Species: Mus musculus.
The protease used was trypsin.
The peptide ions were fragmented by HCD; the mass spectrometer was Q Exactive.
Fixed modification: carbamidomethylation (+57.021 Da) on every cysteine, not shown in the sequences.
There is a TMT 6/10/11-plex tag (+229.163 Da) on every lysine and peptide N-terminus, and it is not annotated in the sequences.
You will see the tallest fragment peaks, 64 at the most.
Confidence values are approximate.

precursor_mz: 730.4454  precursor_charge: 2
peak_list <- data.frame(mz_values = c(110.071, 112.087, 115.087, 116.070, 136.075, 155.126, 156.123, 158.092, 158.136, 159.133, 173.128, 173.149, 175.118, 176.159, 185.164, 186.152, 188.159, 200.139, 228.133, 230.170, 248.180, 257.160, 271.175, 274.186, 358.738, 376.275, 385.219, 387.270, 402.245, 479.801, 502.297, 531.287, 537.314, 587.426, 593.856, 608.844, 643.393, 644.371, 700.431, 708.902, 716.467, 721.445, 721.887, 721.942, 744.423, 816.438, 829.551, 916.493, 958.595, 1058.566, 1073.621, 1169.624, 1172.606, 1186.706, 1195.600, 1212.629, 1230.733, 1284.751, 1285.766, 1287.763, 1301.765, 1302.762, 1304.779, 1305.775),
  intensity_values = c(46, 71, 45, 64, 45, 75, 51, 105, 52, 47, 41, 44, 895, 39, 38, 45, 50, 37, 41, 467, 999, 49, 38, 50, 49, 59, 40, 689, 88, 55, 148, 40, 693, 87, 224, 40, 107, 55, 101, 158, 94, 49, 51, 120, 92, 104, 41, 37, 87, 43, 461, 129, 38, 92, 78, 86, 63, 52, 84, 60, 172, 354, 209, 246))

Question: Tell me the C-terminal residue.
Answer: R, arginine.

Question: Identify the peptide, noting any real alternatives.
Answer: KELEDLVR, almost certain, 99%

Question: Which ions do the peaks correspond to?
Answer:
175.118: y1
537.314: b5^2+
387.270: y3
230.170: whole tag
1073.621: b5
593.856: b6^2+
502.297: y4
643.393: b7^2+
158.092: y1-NH3
716.467: b2
1186.706: b6
744.423: y6
958.595: b4
587.426: b1
1285.766: b7
112.087: imm(R-NH3)
479.801: b4^2+
274.186: y2
257.160: y2-NH3
721.445: prec-H2O^2+
829.551: b3

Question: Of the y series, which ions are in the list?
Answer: y1, y2, y3, y4 and y6.

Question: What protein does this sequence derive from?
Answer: NAD-dependent protein deacetylase sirtuin-2 (Sirt2, Q8VDQ8), residues 339 to 346.

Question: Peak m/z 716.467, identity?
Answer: You are looking at b2 at m/z 716.467, which corresponds to the first 2 residues (KE), charge 1+.